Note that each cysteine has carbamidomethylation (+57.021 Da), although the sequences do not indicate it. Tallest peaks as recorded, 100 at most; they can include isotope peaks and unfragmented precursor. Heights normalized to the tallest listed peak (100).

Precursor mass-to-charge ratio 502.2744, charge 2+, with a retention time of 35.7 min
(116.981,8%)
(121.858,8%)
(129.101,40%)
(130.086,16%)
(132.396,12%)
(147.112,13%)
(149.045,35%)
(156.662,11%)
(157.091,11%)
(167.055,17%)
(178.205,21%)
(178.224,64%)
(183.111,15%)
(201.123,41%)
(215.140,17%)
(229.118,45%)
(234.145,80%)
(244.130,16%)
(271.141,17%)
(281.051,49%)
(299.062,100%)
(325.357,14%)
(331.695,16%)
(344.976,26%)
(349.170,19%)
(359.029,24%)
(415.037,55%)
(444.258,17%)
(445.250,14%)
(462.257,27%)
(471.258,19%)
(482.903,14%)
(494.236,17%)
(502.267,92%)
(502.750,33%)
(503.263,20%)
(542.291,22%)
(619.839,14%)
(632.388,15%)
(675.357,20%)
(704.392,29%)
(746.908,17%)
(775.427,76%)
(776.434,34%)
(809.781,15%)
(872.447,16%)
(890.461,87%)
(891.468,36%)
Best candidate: LDAK(gg)IDSK (0.99)
PTMs: a diglycine remnant of ubiquitin on K4; Chemical formula: C42H74N12O16; Matched intensity: 42%; Bond coverage: 7 of 7; Protein's organism: Homo sapiens; Neutral mass: 1002.534 Da
Peak labels:
y1 147.112
y2 234.145
y3 349.170
y4 462.257
y5 704.392
y6 775.427
y7 890.461
b2 229.118
b4 542.291
y1-H2O 129.101
y1-NH3 130.086
y7-H2O 872.447
a2 201.123
K(gg)ID internal 471.258
y6 isotope 776.434
y7 isotope 891.468

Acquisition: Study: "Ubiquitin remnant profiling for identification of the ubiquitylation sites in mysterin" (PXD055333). Sample: Homo sapiens. Recorded for this sample: strain: HEK293T; material: cells; genotype: mysterin wild type overexpression; extract: K-ε-GG ubiquitin remnant peptide enrichment. Enzyme: trypsin. Instrument: Orbitrap Fusion Lumos (fragmentation by HCD).